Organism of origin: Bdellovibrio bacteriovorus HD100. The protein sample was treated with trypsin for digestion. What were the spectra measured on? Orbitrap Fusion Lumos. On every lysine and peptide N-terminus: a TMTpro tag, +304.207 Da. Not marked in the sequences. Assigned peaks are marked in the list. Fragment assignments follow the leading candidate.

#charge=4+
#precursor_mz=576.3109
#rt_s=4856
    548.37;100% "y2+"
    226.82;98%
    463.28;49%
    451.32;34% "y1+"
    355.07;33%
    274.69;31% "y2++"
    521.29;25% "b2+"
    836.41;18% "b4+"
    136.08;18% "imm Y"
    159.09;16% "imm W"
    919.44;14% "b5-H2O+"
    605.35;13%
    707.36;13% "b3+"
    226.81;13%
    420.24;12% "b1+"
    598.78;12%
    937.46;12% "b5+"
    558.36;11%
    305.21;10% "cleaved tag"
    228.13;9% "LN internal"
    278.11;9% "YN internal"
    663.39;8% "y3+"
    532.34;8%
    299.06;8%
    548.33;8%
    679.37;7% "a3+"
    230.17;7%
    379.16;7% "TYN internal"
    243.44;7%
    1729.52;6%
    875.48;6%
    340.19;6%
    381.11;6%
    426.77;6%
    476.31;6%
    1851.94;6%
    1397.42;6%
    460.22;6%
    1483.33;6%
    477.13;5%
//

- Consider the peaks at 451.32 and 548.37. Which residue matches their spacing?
  Observed 97.05, residue mass 97.05, matched to proline (P).

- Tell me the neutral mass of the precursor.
  2301.214 Da, i.e. (m/z − 1.00728) × 4.

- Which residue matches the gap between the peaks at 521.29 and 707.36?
  Observed 186.07, residue mass 186.08, matched to tryptophan (W).

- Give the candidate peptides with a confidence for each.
  DTWETYNVLNVDPK
How sure: near certain

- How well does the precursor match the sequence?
  The error is +0.3 ppm, given a calculated m/z of 576.3107.

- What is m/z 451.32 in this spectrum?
  The m/z 451.32 peak is y1+, meaning the last residue (K), charge 1+.

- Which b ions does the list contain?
  b1, b2, b3, b4 and b5.